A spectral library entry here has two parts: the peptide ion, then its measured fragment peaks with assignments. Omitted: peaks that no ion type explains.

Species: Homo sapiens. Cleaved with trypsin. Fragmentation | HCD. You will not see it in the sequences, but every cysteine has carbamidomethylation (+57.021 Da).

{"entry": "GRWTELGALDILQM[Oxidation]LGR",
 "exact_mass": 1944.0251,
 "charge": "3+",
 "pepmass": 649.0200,
 "peakList": [[101.07,19,"imm. Q"],[102.06,8,"imm. E"],[112.09,4,"imm. R-NH3"],[158.09,6,"y1-NH3+"],[159.09,5,"imm. W"],[175.12,29,"y1+"],[214.13,4,"b2+"],[215.12,4,"y2-NH3+"],[232.14,31,"y2+"],[242.15,18,"LGA internal"],[345.22,27,"y3+"],[357.18,6,"GALD internal"],[428.26,21,"y4-CH4SO+"],[436.22,8,"b8++"],[492.26,25,"y4+"],[556.32,60,"y5-CH4SO+"],[602.31,8,"a5+"],[603.29,16,"y5-NH3+"],[620.32,47,"y5+"],[630.29,25,"b5+"],[669.40,73,"y6-CH4SO+"],[733.40,56,"y6+"],[743.38,19,"b6+"],[782.48,23,"y7-CH4SO+"],[800.40,38,"b7+"],[843.44,39,"a8+"],[846.47,6,"y7+"],[871.44,76,"b8+"],[961.51,25,"y8+"],[984.53,6,"b9+"],[1099.55,100,"b10+"],[1212.63,8,"b11+"]]}
Certainty: 90%

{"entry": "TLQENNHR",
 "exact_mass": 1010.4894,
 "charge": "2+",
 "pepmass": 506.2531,
 "peakList": [[101.07,25,"imm. Q"],[102.06,5,"imm. E"],[110.07,15,"imm. H"],[112.09,6,"imm. R-NH3"],[158.09,5,"y1-NH3+"],[175.12,29,"y1+"],[187.14,100,"a2+"],[215.14,14,"b2+"],[230.12,2,"QE-CO internal"],[240.10,3,"QE-H2O internal"],[242.15,4,"LQ internal"],[258.11,2,"QE internal"],[295.15,1,"y2-NH3+"],[312.18,7,"y2+"],[343.20,2,"b3+"],[390.18,18,"y6-H2O++"],[390.68,28,"y6-NH3++"],[399.19,7,"y6++"],[426.22,2,"y3+"],[455.73,8,"y7++"],[497.74,7,"p-NH3++"],[523.24,2,"y4-NH3+"],[540.26,16,"y4+"],[651.29,2,"y5-H2O+"],[652.28,5,"y5-NH3+"],[669.31,34,"y5+"],[779.35,6,"y6-H2O+"],[780.34,20,"y6-NH3+"],[797.36,60,"y6+"]]}
Certainty: 99%

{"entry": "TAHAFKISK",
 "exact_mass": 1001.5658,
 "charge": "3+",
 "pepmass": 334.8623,
 "peakList": [[110.07,54,"imm. H"],[120.08,24,"imm. F"],[129.10,100,"y1-H2O+"],[130.09,23,"y1-NH3+"],[145.10,60,"a2+"],[147.11,24,"y1+"],[173.09,19,"b2+"],[216.13,5,"y2-H2O+"],[229.65,4,"y4-NH3++"],[234.14,56,"y2+"],[277.50,25,"y7+++"],[280.14,11,"AHA internal"],[292.14,10,"b3-H2O+"],[310.15,12,"b3+"],[328.86,11,"p-H2O+++"],[329.19,8,"p-NH3+++"],[347.23,34,"y3+"],[381.19,22,"b4+"],[406.74,12,"y7-H2O++"],[407.24,8,"y7-NH3++"],[415.75,71,"y7++"],[428.74,7,"b8++"],[442.27,8,"y8-H2O++"],[451.26,32,"y8++"],[460.29,7,"AFKI internal"],[475.32,7,"y4+"],[528.25,8,"b5+"],[622.39,20,"y5+"],[693.43,33,"y6+"]]}
Certainty: 99%

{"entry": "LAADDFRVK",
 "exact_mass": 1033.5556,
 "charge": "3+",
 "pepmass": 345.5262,
 "peakList": [[112.09,3,"imm. R-NH3"],[115.09,74,"AA-CO internal"],[120.08,29,"imm. F"],[129.10,32,"y1-H2O+"],[130.09,25,"y1-NH3+"],[143.08,44,"AA internal"],[147.11,35,"y1+"],[157.13,67,"a2+"],[159.08,3,"AD-CO internal"],[185.13,31,"b2+"],[187.07,13,"AD internal"],[203.07,6,"DD-CO internal"],[231.06,15,"DD internal"],[246.18,8,"y2+"],[275.18,50,"y4++"],[302.10,14,"ADD internal"],[304.18,11,"FR internal"],[332.69,47,"y5++"],[373.13,3,"AADD internal"],[381.20,7,"y6-H2O++"],[381.69,14,"y6-NH3++"],[384.27,3,"y3-H2O+"],[385.25,4,"y3-NH3+"],[390.21,98,"y6++"],[402.28,14,"y3+"],[403.24,4,"FRV internal"],[416.72,8,"y7-H2O++"],[419.20,4,"DFR internal"],[425.72,61,"y7++"],[461.24,13,"y8++"],[518.27,3,"DFRV internal"],[531.34,6,"y4-H2O+"],[532.33,8,"y4-NH3+"],[534.23,10,"DDFR internal"],[549.35,100,"y4+"],[647.35,3,"y5-NH3+"],[664.38,41,"y5+"],[761.40,9,"y6-H2O+"],[762.38,12,"y6-NH3+"],[779.40,97,"y6+"],[850.44,12,"y7+"]]}
Certainty: 99%

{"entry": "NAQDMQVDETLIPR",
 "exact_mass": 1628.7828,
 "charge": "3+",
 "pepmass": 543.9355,
 "peakList": [[101.07,31,"imm. Q"],[102.06,21,"imm. E"],[104.05,32,"imm. M"],[158.09,37,"a2+"],[175.12,47,"y1+"],[186.09,25,"b2+"],[255.15,38,"y2-NH3+"],[272.17,100,"y2+"],[297.12,10,"b3-NH3+"],[314.15,23,"b3+"],[315.13,12,"AQD internal"],[328.11,9,"DET-H2O internal"],[346.13,8,"DET internal"],[375.13,17,"QDM internal"],[385.26,76,"y3+"],[412.15,13,"b4-NH3+"],[429.17,47,"b4+"],[474.20,6,"DMQV internal"],[498.34,80,"y4+"],[503.19,6,"QDMQ internal"],[560.21,25,"b5+"],[599.39,80,"y5+"],[671.24,13,"b6-NH3+"],[688.27,17,"b6+"],[710.42,22,"y6-H2O+"],[728.43,54,"y6+"],[787.34,6,"b7+"],[825.45,21,"y7-H2O+"],[843.46,82,"y7+"],[924.52,9,"y8-H2O+"],[942.53,21,"y8+"]]}
Certainty: 99%